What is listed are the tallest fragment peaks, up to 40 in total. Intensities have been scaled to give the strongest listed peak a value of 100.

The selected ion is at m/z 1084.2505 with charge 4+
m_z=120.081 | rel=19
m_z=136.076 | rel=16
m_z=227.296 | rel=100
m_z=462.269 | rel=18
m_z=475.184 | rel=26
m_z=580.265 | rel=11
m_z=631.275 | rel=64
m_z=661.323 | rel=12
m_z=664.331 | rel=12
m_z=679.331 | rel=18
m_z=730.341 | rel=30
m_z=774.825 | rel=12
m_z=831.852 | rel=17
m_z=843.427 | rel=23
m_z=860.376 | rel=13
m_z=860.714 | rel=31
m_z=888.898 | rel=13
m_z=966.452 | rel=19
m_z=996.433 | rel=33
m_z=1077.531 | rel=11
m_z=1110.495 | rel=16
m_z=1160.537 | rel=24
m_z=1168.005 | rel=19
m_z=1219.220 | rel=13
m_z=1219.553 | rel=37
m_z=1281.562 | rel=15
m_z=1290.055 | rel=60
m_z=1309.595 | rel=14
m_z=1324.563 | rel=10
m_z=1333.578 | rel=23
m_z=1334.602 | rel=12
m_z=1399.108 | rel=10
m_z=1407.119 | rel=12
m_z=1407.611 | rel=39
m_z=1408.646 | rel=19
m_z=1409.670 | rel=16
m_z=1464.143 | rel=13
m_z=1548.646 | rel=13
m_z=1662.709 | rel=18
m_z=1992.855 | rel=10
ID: VSSYLEPPSYADVIFSPFDDISEINGSEDGHSQSSDSLSR
Match probability: 90%
Next best: none in contention
Mods: none
Precursor mass error: +6.2 ppm
Matched intensity: 72%
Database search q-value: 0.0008
Measured neutral mass: 4332.973 Da
Residues whose order the peaks leave open: V1-E6, P7-D12, P17-F18, D20-I21, S22-I24, G26-D29, G30-H31, S32-S34, S35-D36, S37-R40
Interpreted peaks:
m_z=120.081 | rel=19 | annotation=imm(F)
m_z=136.076 | rel=16 | annotation=imm(Y)
m_z=227.296 | rel=100 | annotation=?
m_z=462.269 | rel=18 | annotation=y4
m_z=475.184 | rel=26 | annotation=int PFDD
m_z=580.265 | rel=11 | annotation=?
m_z=631.275 | rel=64 | annotation=int PPSYAD
m_z=661.323 | rel=12 | annotation=b6-18
m_z=664.331 | rel=12 | annotation=y6
m_z=679.331 | rel=18 | annotation=b6
m_z=730.341 | rel=30 | annotation=?
m_z=774.825 | rel=12 | annotation=y15(2+)
m_z=831.852 | rel=17 | annotation=y16(2+)
m_z=843.427 | rel=23 | annotation=?
m_z=860.376 | rel=13 | annotation=y24(3+)
m_z=860.714 | rel=31 | annotation=y24(3+)+i
m_z=888.898 | rel=13 | annotation=?
m_z=966.452 | rel=19 | annotation=y9
m_z=996.433 | rel=33 | annotation=y19(2+)
m_z=1077.531 | rel=11 | annotation=?
m_z=1110.495 | rel=16 | annotation=y21(2+)
m_z=1160.537 | rel=24 | annotation=y11
m_z=1168.005 | rel=19 | annotation=y22(2+)
m_z=1219.220 | rel=13 | annotation=y34(3+)
m_z=1219.553 | rel=37 | annotation=y34(3+)+i
m_z=1281.562 | rel=15 | annotation=y24-17(2+)
m_z=1290.055 | rel=60 | annotation=y24(2+)
m_z=1309.595 | rel=14 | annotation=b12
m_z=1324.563 | rel=10 | annotation=y25-18(2+)
m_z=1333.578 | rel=23 | annotation=y25(2+)
m_z=1334.602 | rel=12 | annotation=?
m_z=1399.108 | rel=10 | annotation=?
m_z=1407.119 | rel=12 | annotation=y26(2+)
m_z=1407.611 | rel=39 | annotation=y26(2+)+i
m_z=1408.646 | rel=19 | annotation=b13
m_z=1409.670 | rel=16 | annotation=?
m_z=1464.143 | rel=13 | annotation=?
m_z=1548.646 | rel=13 | annotation=y15
m_z=1662.709 | rel=18 | annotation=y16
m_z=1992.855 | rel=10 | annotation=?

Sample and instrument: organism=Arabidopsis thaliana. Conditions of this sample: strain: Col-0; material: seedlings, 7-day-old; extract: streptavidin pull-down of biotinylated proteins, on-bead trypsin digest. The digestion used trypsin. Fragmentation was carried out by HCD, with Orbitrap Exploris 480 as the instrument.